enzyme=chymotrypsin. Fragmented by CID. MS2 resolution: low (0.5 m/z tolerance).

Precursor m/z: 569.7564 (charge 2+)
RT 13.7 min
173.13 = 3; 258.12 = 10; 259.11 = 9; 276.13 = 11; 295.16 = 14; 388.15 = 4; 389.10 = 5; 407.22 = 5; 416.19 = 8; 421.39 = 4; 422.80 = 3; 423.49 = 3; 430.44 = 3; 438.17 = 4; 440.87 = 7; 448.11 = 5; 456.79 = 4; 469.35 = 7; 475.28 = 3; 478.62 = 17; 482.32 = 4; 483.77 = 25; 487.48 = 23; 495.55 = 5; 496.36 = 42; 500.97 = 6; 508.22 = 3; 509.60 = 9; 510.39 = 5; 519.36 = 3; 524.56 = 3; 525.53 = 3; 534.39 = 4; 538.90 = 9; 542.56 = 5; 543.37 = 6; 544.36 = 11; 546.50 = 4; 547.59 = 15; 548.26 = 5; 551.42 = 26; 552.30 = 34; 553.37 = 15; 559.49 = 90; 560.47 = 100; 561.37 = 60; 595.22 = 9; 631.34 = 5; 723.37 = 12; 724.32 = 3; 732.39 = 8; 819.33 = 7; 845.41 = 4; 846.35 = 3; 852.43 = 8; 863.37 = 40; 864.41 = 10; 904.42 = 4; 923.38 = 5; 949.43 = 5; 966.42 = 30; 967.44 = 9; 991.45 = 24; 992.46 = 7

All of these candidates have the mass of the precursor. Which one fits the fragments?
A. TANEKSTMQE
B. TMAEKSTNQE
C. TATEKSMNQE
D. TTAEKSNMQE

It's A: TANEKSTMQE.

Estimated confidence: high
Marked peaks: b2 (173.13), y2-H2O (258.12), y2 (276.13), a4 (388.15), y3-H2O (389.10), y3 (407.22), b4 (416.19), y8++ (483.77), b9++ (496.36), y4 (508.22), y9++ (519.36), b5 (544.36), parent-H2O++ (560.47), y5 (595.22), b6 (631.34), y6 (723.37), y6 isotope (724.32), b7 (732.39), b8-H2O (845.41), y7 (852.43), b8 (863.37), b8 isotope (864.41), y8-NH3 (949.43), y8 (966.42), y8 isotope (967.44), b9 (991.45), b9 isotope (992.46)